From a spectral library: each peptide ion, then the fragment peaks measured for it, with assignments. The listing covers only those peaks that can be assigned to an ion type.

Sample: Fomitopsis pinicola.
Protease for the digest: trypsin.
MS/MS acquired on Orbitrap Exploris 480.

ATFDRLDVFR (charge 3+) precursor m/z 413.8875
120.081 999 Imm-F
145.097 234 a2
173.092 103 b2
175.119 135 y1
403.234 130 y6(2+)
421.258 104 y3
460.750 124 y7(2+)
534.287 575 y8(2+)
584.811 209 y9(2+)
Est. probability: 99%

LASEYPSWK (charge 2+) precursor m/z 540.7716
129.102 742 y1-H2O
130.086 234 y1-NH3
136.076 729 Imm-Y
147.113 386 y1
157.134 999 a2
159.093 253 Imm-W
185.130 441 b2
333.192 207 y2
499.267 185 y4-H2O
517.278 887 y4
680.344 336 y5
896.415 527 y7
967.448 198 y8
Est. probability: 99%

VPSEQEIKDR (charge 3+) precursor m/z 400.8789
175.119 583 y1
197.129 131 b2
266.168 266 y4(2+)
290.147 243 y2
367.856 999 y9(3+)
386.207 191 y6-NH3(2+)
394.716 156 y6(2+)
418.241 454 y3
459.239 145 y7(2+)
502.755 806 y8(2+)
531.323 331 y4
551.281 496 y9(2+)
571.238 194 internal PSEQE
660.369 289 y5
788.431 333 y6
917.465 177 y7
1004.498 402 y8
Est. probability: 99%